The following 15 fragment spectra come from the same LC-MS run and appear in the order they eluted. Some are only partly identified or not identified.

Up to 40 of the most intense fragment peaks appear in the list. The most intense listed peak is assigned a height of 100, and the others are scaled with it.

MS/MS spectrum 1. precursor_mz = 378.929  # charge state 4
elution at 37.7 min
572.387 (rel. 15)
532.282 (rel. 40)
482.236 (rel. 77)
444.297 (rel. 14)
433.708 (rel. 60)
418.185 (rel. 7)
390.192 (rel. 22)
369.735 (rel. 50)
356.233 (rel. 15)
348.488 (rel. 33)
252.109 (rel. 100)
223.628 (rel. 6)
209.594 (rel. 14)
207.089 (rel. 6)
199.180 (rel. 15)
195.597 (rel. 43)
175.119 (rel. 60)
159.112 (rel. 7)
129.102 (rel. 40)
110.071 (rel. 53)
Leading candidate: HNPSNPSFADRDR (near certain)
Chemical formula: C62H93N23O22 | Theoretical neutral mass: 1511.6866 Da | Protein: Transketolase (tktA, Q88D62) | Protein positions: 47-59
Identified fragments: {"y1": 175.12, "y3^2+": 223.63, "y6^2+": 390.19, "y7^2+": 433.71, "y8^2+": 482.24, "b2": 252.11, "b4-18": 418.19, "b4-18^2+": 209.59, "immonium H": 110.07}

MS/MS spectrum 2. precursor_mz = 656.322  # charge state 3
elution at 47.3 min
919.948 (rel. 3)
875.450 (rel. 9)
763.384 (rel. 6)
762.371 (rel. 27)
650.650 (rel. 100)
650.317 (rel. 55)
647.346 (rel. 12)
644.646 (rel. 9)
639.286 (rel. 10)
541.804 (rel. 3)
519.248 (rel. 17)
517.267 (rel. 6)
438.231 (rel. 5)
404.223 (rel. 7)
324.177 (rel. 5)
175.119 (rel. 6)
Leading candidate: QGVYRGSGESALDKDQTR (very likely)
Chemical formula: C80H131N27O31 | Theoretical neutral mass: 1965.9504 Da | Protein: Outer-membrane porin E (oprE, Q88R99) | Protein positions: 417-434
Identified fragments: {"y1": 175.12, "y3": 404.22, "y4": 519.25, "y5": 647.35, "y5^2+": 324.18, "y6": 762.37, "y7": 875.45, "y7^2+": 438.23, "y9^2+": 517.27, "y17^2+": 919.95, "prec-18^3+": 650.32, "prec-17^3+": 650.65}

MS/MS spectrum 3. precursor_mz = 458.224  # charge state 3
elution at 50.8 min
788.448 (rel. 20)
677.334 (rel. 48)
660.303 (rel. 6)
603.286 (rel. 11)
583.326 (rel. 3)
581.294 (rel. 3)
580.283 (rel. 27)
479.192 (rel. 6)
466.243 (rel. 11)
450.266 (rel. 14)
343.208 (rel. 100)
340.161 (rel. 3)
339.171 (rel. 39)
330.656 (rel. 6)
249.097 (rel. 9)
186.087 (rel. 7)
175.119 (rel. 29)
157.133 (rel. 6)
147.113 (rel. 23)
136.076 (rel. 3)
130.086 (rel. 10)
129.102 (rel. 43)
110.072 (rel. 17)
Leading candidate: QHTELSPNQYR (very likely)
Chemical formula: C58H89N19O20 | Theoretical neutral mass: 1371.6531 Da | Protein: Transcriptional regulator, AraC family (PP_1313, Q88N99) | Protein positions: 289-299
Identified fragments: {"y1": 175.12, "y3": 466.24, "y4": 580.28, "y5": 677.33, "y5^2+": 339.17, "y5-17": 660.30, "y5-17^2+": 330.66, "b2-17": 249.10, "b4-17": 479.19, "PNQ internal": 340.16, "immonium H": 110.07, "immonium Y": 136.08}

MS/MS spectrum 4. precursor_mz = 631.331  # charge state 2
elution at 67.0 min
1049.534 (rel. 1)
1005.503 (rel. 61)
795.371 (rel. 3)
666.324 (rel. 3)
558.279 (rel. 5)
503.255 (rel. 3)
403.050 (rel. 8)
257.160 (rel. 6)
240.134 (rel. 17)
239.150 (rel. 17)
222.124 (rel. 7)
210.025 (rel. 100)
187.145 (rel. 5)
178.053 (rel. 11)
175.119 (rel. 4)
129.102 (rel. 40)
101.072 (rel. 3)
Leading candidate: KQPLETFNER (very likely)
Chemical formula: C55H88N16O18 | Theoretical neutral mass: 1260.6463 Da | Protein: Glycine--tRNA ligase beta subunit (glyS, Q88RR9) | Protein positions: 334-343
Identified fragments: {"y1": 175.12, "y5": 666.32, "y6": 795.37, "y8": 1005.50, "y8^2+": 503.26, "b2": 257.16, "y9-18^2+": 558.28, "b2-18": 239.15, "b2-17": 240.13, "immonium Q": 101.07}

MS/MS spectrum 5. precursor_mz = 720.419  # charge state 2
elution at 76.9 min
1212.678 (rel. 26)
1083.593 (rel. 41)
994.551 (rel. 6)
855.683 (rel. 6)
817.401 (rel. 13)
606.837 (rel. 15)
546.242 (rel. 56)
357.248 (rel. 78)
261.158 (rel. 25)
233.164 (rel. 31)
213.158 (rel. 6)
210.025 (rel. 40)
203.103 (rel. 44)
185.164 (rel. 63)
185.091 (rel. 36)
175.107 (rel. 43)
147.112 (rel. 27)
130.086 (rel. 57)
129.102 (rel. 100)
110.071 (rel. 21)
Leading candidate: KVFAAQTSHLPLK (very likely)
Chemical formula: C67H110N18O17 | Theoretical neutral mass: 1438.8296 Da | Protein: Protein translocase subunit SecY (secY, Q88QL5) | Protein positions: 251-263
Identified fragments: {"y1": 147.11, "y3": 357.25, "y11": 1212.68, "y11^2+": 606.84, "b10": 1083.59, "y1-18": 129.10, "y1-17": 130.09, "immonium H": 110.07}

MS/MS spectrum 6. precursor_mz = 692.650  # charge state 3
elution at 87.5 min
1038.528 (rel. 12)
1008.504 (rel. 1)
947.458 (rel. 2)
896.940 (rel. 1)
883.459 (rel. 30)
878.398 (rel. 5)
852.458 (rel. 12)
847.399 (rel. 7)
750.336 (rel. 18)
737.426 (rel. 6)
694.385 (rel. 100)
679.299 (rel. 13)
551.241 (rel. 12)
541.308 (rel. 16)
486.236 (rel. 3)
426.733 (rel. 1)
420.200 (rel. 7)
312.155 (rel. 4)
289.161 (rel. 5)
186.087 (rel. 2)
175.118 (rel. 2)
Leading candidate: RPSVTPVDADC[Carbamidomethyl]QAQMMNR (near certain)
Chemical formula: C82H138N28O29S3 | Theoretical neutral mass: 2074.9347 Da | Protein: Succinyl-diaminopimelate desuccinylase (dapE, Q88MP5) | Protein positions: 20-37
Identified fragments: {"y1": 175.12, "y2": 289.16, "y3": 420.20, "y4": 551.24, "y5": 679.30, "y6": 750.34, "y7": 878.40, "b5": 541.31, "b7": 737.43, "b8": 852.46, "b8^2+": 426.73, "b10": 1038.53, "PVD internal": 312.16}

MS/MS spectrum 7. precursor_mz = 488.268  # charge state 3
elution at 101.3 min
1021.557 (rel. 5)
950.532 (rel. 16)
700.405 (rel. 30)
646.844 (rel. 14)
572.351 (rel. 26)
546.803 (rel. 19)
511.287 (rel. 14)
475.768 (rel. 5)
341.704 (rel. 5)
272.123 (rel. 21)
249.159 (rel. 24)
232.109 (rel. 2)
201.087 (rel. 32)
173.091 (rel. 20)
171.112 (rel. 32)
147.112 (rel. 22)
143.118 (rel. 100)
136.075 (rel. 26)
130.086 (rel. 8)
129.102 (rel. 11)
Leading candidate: AVAEAAGGSFKDIVK (very likely)
Chemical formula: C65H107N17O21 | Theoretical neutral mass: 1461.7827 Da | Protein: Aminoacrylate/iminopropionate hydrolase/deaminase (ridA, Q88C80) | Protein positions: 60-74
Identified fragments: {"y1": 147.11, "y9": 950.53, "y9^2+": 475.77, "y10": 1021.56, "y10^2+": 511.29, "y11^2+": 546.80, "y13^2+": 646.84, "b2": 171.11, "y1-18": 129.10, "y1-17": 130.09, "a2": 143.12, "AE-28 internal": 173.09, "AE internal": 201.09, "AEA internal": 272.12}

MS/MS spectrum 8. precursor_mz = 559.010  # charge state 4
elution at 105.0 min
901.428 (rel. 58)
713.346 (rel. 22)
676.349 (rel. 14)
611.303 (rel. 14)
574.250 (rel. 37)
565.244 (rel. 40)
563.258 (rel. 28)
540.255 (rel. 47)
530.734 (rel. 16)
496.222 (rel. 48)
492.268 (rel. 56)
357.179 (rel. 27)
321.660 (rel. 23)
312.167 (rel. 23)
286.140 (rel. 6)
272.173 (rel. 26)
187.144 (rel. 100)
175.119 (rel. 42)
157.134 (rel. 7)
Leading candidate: RYHGGAAYDSSIENTAYAMR (very likely)
Chemical formula: C95H141N29O32S | Theoretical neutral mass: 2232.0018 Da | Protein: DNA-binding transcriptional repressor-GlpR-glycerol-3-phosphate (glpR, Q88NX9) | Protein positions: 51-70
Identified fragments: {"y1": 175.12, "y4": 540.26, "y5": 611.30, "b5^2+": 286.14, "b6^2+": 321.66, "b7": 713.35, "b7^2+": 357.18, "b9^2+": 496.22, "b10-18^2+": 530.73, "b11-18^2+": 574.25}

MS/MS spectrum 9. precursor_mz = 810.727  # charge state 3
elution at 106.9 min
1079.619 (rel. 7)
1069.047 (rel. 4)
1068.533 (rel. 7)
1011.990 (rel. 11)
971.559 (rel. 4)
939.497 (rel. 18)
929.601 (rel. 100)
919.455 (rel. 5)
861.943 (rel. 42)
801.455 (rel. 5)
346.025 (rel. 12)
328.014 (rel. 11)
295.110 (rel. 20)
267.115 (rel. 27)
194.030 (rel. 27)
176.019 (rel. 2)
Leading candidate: MYINADPEAGTAEKPGIGGPTGQR (toss-up)
Identified fragments: {"y10": 939.50, "y18^2+": 861.94, "y19^2+": 919.46, "y21^2+": 1011.99, "y22^2+": 1068.53, "b2": 295.11, "a2": 267.12}

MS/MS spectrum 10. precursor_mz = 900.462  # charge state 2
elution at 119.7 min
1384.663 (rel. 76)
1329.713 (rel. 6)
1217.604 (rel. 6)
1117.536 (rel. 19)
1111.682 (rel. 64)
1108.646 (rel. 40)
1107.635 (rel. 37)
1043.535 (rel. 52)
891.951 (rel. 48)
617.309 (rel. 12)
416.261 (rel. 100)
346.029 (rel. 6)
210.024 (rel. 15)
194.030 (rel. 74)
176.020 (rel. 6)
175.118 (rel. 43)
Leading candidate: ARNELVNAC[Carbamidomethyl]IQDLQR (very likely)
Chemical formula: C73H126N26O25S | Theoretical neutral mass: 1798.9108 Da | Protein: Lipoprotein (PP_5710, A0A140FWR3) | Protein positions: 112-126
Identified fragments: {"y1": 175.12, "y3": 416.26, "y9": 1117.54, "b12": 1384.66, "prec-17^2+": 891.95}

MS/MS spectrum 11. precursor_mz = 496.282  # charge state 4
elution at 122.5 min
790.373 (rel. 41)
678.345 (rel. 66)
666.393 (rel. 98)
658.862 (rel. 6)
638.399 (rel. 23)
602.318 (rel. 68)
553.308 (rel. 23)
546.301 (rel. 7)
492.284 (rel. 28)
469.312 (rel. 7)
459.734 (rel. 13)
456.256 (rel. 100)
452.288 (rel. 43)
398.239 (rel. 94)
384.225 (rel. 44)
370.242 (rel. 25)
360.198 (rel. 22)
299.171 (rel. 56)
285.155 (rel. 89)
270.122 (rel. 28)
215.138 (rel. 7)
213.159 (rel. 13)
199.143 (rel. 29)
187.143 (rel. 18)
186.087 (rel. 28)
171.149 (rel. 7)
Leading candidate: RVAEPLITLAKEDSVANR (very likely)
Chemical formula: C85H148N26O28 | Theoretical neutral mass: 1981.0956 Da | Protein: Large ribosomal subunit protein bL17 (rplQ, Q88QL0) | Protein positions: 46-63
Identified fragments: {"y3": 360.20, "y5": 546.30, "y7": 790.37, "y8^2+": 459.73, "y11^2+": 602.32, "y12^2+": 658.86, "b4": 456.26, "b5": 553.31, "b6": 666.39, "a6": 638.40, "VAN internal": 285.16}

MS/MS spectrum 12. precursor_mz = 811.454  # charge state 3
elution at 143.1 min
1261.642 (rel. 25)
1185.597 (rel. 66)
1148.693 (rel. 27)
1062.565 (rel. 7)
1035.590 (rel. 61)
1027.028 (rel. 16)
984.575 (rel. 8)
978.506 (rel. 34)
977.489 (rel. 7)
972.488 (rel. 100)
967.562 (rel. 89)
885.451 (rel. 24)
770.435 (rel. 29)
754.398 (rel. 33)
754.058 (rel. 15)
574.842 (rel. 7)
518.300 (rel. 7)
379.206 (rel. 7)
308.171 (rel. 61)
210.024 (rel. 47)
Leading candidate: GLIEARPLGQIVNVSSGQTHSLR (toss-up)
Identified fragments: {"y8": 885.45, "y9": 972.49, "y11": 1185.60, "b10": 1035.59, "b10^2+": 518.30, "b11": 1148.69, "b11^2+": 574.84, "y14-18^2+": 754.40}

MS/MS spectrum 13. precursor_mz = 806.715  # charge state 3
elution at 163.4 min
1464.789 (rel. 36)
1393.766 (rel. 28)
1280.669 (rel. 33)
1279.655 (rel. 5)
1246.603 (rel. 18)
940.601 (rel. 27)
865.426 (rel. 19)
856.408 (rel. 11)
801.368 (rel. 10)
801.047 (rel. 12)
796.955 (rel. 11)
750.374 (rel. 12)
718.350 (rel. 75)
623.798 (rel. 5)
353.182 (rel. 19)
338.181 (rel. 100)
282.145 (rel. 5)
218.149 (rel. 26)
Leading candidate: QFMKGDPDGPVPFHFPAPDYR (very likely)
Chemical formula: C113H156N28O30S | Theoretical neutral mass: 2417.1263 Da | Protein: Intermembrane phospholipid transport system ATP-binding protein MlaF (mlaF, Q88P94) | Protein positions: 242-262
Identified fragments: {"y2": 338.18, "y6": 718.35, "y7": 865.43, "y10": 1246.60, "y10^2+": 623.80, "y13^2+": 750.37, "y15^2+": 856.41, "prec-17^3+": 801.05}

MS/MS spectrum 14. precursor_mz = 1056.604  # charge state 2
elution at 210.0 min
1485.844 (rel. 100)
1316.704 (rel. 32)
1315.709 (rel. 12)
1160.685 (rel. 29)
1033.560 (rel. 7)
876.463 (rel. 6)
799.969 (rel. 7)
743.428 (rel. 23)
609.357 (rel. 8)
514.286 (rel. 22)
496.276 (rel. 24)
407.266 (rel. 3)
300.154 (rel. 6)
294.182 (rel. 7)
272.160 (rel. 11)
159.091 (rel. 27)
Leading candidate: TLGLELPVEPVKGQMILFK (likely); else TLGIELPVEPVKGQMILFK (long shot)
The sequence fits with Ile and with Leu.
Identified fragments under the best match: {"y2": 294.18, "y3": 407.27, "y10": 1160.69, "y13": 1485.84, "y13^2+": 743.43, "y14^2+": 799.97, "b3": 272.16, "b5": 514.29, "b5-18": 496.28, "b6-18": 609.36, "GLE internal": 300.15}

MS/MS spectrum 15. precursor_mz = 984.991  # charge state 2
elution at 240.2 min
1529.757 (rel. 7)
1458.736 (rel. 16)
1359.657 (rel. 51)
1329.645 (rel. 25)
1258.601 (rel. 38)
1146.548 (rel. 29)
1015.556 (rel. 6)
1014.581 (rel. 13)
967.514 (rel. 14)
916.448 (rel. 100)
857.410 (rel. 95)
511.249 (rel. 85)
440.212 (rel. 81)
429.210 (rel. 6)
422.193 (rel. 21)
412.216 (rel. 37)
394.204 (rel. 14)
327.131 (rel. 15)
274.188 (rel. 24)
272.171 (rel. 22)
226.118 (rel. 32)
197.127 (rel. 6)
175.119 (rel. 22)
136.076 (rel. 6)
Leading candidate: [Gln->pyro-Glu]-QQSIAVTGWVPHWMFAK (very likely)
Chemical formula: C94H133N23O22S | Theoretical neutral mass: 1967.9716 Da | Protein: Choline / betaine / carnitine ABC transporter-substrate binding protein BetX (betX, Q88M34) | Protein positions: 188-204
Identified fragments: {"y7": 916.45, "y10": 1258.60, "y11": 1359.66, "y12": 1458.74, "y13": 1529.76, "b3": 327.13, "b4": 440.21, "b5": 511.25, "a4": 412.22, "VP internal": 197.13}

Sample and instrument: The sample originates from Pseudomonas putida KT2440. Sample conditions: strain: PaW85 (KT2440 isogenic); material: whole cells; genotype: wild type; medium: M9 glucose + casamino acids; time: mid-log phase. Proteins were cut into peptides with trypsin. These spectra were measured on LTQ Orbitrap XL.